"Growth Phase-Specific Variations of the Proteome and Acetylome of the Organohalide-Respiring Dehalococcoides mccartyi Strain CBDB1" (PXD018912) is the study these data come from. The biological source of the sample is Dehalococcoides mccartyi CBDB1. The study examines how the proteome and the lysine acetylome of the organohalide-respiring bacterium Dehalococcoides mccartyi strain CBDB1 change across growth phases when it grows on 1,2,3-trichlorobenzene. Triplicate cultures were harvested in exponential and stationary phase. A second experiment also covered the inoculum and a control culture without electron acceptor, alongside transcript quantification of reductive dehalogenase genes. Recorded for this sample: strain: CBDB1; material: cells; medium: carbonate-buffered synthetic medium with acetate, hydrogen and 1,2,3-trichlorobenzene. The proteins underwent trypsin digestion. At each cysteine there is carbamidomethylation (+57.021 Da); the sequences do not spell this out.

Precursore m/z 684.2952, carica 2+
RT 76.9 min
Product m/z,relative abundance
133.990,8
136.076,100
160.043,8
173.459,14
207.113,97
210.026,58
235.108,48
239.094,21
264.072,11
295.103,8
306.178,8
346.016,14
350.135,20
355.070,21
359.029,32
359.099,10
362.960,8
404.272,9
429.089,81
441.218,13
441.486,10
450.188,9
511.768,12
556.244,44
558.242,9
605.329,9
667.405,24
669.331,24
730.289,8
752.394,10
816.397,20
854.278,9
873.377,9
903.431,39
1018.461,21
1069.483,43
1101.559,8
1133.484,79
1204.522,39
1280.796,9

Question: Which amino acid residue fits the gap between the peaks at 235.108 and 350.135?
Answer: That is a gap of 115.027, so it matches aspartate (D) (residue mass 115.027).

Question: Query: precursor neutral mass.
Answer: The value is 1366.576 Da, the product of (m/z − 1.00728) and 2.

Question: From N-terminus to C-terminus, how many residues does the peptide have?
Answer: Peptide length = 11 residues.

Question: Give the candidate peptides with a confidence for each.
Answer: YADDSFIDM[+15.9949]FK
Confidence: 99%

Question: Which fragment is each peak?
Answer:
y3 441.22
y4 556.24
y5 669.33
y6 816.40
y7 903.43
y8 1018.46
y9 1133.48
y10 1204.52
b2 235.11
b3 350.14
y5-CH4SO 605.33
y6-CH4SO 752.39
y9-CH4SO 1069.48
y9-H2O++ 558.24
a2 207.11
immonium Y 136.08

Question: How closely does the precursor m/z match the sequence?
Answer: Compared with the calculated m/z (684.2948), the error amounts to +0.5 ppm.

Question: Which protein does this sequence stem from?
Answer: Deoxycytidylate deaminase (cbdbA365, A0A916KLV2), residues 127 to 137.

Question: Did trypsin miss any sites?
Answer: Count: 0.